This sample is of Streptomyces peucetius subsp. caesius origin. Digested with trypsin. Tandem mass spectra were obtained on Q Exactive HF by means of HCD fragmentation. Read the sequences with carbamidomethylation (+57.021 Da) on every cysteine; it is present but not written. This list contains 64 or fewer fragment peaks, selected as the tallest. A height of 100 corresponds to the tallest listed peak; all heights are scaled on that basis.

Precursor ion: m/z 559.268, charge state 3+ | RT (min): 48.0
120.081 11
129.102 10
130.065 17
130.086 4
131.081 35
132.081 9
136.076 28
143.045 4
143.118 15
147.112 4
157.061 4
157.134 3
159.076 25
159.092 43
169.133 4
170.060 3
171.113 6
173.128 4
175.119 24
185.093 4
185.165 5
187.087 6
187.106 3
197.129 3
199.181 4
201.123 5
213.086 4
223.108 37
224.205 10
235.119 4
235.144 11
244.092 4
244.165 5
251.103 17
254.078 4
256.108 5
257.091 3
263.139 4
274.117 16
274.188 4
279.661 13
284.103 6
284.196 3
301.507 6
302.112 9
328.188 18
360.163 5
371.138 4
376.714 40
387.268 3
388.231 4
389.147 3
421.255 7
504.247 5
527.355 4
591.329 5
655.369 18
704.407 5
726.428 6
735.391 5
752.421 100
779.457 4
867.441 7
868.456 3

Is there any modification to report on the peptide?
None to report.

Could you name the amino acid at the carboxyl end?
It is arginine (R).

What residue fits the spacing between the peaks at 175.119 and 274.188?
Here the gap is 99.069, a match for valine (V) with its residue mass of 99.068.

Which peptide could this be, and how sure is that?
SADWSYVDPPHFVR
Confidence: secure, 99%
Alternative assignments: -

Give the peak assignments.
120.081 -> F immonium; 131.081 -> a2; 136.076 -> Y immonium; 159.076 -> b2; 159.092 -> W immonium; 175.119 -> y1; 185.093 -> DP-CO internal; 213.086 -> DP internal; 223.108 -> SY-CO internal; 235.119 -> PH internal; 235.144 -> YV-CO internal; 251.103 -> SY internal; 256.108 -> WS-H2O internal; 263.139 -> YV internal; 274.117 -> WS internal; 274.188 -> y2; 279.661 -> y4^2; 302.112 -> DW internal; 328.188 -> y5^2; 371.138 -> DWS-H2O internal; 376.714 -> y6^2; 389.147 -> DWS internal; 421.255 -> y3; 655.369 -> y5; 735.391 -> y6-NH3; 752.421 -> y6; 867.441 -> y7